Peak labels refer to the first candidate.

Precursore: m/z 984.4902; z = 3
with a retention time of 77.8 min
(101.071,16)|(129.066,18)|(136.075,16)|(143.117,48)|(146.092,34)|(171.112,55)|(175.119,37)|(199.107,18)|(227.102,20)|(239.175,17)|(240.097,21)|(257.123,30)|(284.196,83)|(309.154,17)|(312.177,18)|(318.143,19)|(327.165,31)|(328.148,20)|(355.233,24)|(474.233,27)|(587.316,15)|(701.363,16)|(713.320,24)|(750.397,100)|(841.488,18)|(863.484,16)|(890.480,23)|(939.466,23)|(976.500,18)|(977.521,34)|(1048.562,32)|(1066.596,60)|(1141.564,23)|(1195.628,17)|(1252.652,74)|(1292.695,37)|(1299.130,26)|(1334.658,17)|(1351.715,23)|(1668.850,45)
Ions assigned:
175.119,y(1) +R
841.488,y(8)
1066.596,y(11) +PGA
1292.695,y(13) +PE
890.480,y(17)^2
976.500,y(19)^2 +GD
1141.564,y(22)^2 +NTD
1299.130,y(25)^2 +SDL
1334.658,y(26)^2 +A
171.112,b(2) +GL
284.196,b(3) +L
355.233,b(4) +A
143.117,a(2)
129.066,int(GA)
199.107,int(TP)
227.102,int(PE)
309.154,int(PTQ-18)
327.165,int(PTQ)
328.148,int(TPE)
101.071,Q immonium
Match: GLLASDLNTDGDMRVTPEPGAGPTQGLLR
Estimated confidence: 90%
Precursor mass error: -11.2 ppm | Matched intensity: 50% | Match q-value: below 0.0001 | Organism: Homo sapiens | Measured neutral mass: 2950.449 Da

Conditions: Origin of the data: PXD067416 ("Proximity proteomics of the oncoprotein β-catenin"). Sample source (organism): Homo sapiens. Recorded for this sample: strain: HEK293T; material: cells, streptavidin pull-down of biotinylated proteins; treatment: biotin; dose: 500 µM biotin; time: 3 h biotin labelling; medium: DMEM with 10% fetal bovine serum. The peptides result from digestion with trypsin. The peptide ions were fragmented by HCD; the mass spectrometer was LTQ Orbitrap Velos.